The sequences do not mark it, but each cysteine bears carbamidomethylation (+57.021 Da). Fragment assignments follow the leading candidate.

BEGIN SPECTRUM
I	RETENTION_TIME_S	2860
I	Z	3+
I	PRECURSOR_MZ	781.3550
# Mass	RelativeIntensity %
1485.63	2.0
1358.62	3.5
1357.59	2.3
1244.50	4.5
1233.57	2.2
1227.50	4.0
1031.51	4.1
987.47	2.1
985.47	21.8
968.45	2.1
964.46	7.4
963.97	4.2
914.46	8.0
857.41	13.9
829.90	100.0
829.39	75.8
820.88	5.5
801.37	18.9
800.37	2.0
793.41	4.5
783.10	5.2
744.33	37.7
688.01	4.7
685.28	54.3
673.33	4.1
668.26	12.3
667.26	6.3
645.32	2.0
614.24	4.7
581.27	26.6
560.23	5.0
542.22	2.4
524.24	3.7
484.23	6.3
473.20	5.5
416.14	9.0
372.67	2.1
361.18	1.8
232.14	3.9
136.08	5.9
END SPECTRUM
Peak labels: 232.14 y2 +GR, 361.18 y3 +E, 524.24 y4 +Y, 581.27 y5 +G, 744.33 y6 +Y, 372.67 y6^2+, 857.41 y7 +I, 985.47 y8 +Q, 829.39 y14^2+, 416.14 b4, 614.24 b6 +PT, 685.28 b7 +A, 1244.50 b12, 1357.59 b13 +I, 968.45 y8-NH3, 484.23 y8-H2O^2+, 820.88 y14-NH3^2+, 667.26 b7-H2O, 473.20 int. PPYD, 560.23 int. PPYDS, 136.08 imm. Y, 829.90 y14^2+ isotope
Shortlist:
1. ADNDPTAPPYDSIQIYGYEGR, 99%
PTMs: none
Molecular formula: C103H148N26O37
Calculated monoisotopic mass: 2341.0499 Da
Precursor error: -2.9 ppm
Explained intensity: 81%

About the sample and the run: The specimen is from Homo sapiens. Tandem mass spectra were obtained by HCD.